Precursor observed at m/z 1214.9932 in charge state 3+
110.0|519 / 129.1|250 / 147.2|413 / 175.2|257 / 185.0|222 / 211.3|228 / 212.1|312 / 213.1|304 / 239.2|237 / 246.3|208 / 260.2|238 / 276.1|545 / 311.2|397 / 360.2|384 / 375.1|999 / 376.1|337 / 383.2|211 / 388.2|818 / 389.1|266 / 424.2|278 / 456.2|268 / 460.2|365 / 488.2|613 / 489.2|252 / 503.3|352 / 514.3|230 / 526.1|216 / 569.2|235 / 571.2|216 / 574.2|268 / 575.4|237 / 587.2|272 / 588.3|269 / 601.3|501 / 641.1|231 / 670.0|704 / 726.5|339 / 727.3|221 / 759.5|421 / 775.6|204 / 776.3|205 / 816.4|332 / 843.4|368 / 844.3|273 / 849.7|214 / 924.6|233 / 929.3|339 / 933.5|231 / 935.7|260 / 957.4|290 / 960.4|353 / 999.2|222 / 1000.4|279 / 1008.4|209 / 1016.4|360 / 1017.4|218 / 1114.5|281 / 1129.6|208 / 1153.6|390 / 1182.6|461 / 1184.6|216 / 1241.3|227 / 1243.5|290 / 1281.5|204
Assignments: [(388.2, "y4+"), (670.0, "b14++"), (110.0, "immonium H"), (147.2, "y1+"), (503.3, "y5+"), (929.3, "y9+"), (726.5, "b15++"), (816.4, "y8+"), (957.4, "b19++"), (1000.4, "y10+"), (574.2, "y6+"), (389.1, "y4+ isotope"), (129.1, "y1-H2O+"), (260.2, "y2+"), (924.6, "y18-H2O++"), (933.5, "y18++"), (999.2, "b20-H2O++"), (1008.4, "b20++"), (776.3, "b16++")]
Peptide call: VAGEALSRPVVSDGIVLIHTSNGQLQALNQADGAIK at M+1
Estimated probability: 90%
Runners-up: n/a
Modifications: none; Theoretical neutral mass: 3640.9537 Da; Neutral mass: 3641.958 Da (M+1 peak)

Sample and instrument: Protease used: trypsin. Mass spectrometer used: Orbitrap Fusion Lumos. The fragment scans are low resolution (about ±0.5 m/z).